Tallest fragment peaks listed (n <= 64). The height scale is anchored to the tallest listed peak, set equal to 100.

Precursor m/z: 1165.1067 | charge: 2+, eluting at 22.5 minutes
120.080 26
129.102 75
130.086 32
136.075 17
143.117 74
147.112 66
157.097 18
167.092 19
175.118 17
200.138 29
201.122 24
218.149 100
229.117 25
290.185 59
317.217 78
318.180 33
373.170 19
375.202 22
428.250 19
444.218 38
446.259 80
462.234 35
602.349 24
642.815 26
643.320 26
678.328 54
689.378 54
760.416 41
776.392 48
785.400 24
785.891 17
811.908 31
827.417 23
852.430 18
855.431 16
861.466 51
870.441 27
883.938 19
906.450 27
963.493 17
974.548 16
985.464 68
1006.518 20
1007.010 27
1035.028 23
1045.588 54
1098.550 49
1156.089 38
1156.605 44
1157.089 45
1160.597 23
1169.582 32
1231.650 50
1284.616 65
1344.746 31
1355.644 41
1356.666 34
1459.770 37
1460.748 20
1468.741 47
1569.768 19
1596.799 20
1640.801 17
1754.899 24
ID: [+57.0215]-LFGSIGTHDIADALTASGVEVAK
Probability correct: 0.40
Observed mass: 2328.199 Da
Annotation: 120.080 = imm F | 129.102 = y1-H2O | 130.086 = y1-NH3 | 143.117 = a1 | 147.112 = y1 | 157.097 = int GV | 200.138 = y2-H2O | 201.122 = y2-NH3 | 218.149 = y2 | 229.117 = int DI | 290.185 = a2 | 317.217 = y3 | 318.180 = b2 | 373.170 = int SGVE | 375.202 = b3 | 428.250 = y4-H2O | 444.218 = b4-H2O | 446.259 = y4 | 462.234 = b4 | 602.349 = y6 | 642.815 = b12++ | 643.320 = b12++ iso1 | 678.328 = b13++ | 689.378 = y7 | 760.416 = y8 | 776.392 = b15-H2O++ | 785.400 = b15++ | 811.908 = b16-H2O++ | 852.430 = b8-H2O | 855.431 = b17-H2O++ | 861.466 = y9 | 870.441 = b8 | 883.938 = b18-H2O++ | 974.548 = y10 | 985.464 = b9 | 1006.518 = y21++ | 1007.010 = b20++ | 1045.588 = y11 | 1098.550 = b10 | 1156.089 = prec-H2O++ | 1156.605 = prec-NH3++ | 1160.597 = y12 | 1169.582 = b11 | 1231.650 = y13 | 1284.616 = b12 | 1344.746 = y14 | 1355.644 = b13 | 1459.770 = y15 | 1468.741 = b14 | 1569.768 = b15 | 1596.799 = y16 | 1640.801 = b16 | 1754.899 = y18

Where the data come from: Digestion protease: trypsin. Spectra were recorded on Q Exactive HF using HCD fragmentation.